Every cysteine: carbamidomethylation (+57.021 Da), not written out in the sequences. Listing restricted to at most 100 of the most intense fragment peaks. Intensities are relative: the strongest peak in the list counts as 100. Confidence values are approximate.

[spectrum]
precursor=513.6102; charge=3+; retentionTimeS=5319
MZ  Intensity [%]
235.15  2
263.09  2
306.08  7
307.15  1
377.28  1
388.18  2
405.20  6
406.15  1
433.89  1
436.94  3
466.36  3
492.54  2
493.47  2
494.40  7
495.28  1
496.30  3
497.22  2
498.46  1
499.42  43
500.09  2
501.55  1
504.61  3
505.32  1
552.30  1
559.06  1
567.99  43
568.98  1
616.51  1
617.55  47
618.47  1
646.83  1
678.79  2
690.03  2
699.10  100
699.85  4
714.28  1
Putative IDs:
1) [Carbamyl]-VYVFDHPLIQHK: 80%
Identified fragments:
b2 306.08
b3 405.20
b3 iso1 406.15
y7++ 436.94
y11+++ 466.36
y8++ 494.40
y9++ 567.99
y10++ 617.55
y11-H2O++ 690.03
y11++ 699.10

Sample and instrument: Sample species: Bacillus subtilis subsp. subtilis str. 168. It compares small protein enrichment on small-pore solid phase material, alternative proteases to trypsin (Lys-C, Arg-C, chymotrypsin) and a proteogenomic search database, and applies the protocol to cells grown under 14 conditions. Experimental condition: strain: 168 trp+; material: cells; extract: Lys-C digest; method: LTQ Orbitrap Elite, CID. The peptides come from proteins digested with trypsin. Which fragmentation method? CID. Fragment masses are of low resolution, good to about 0.5 m/z.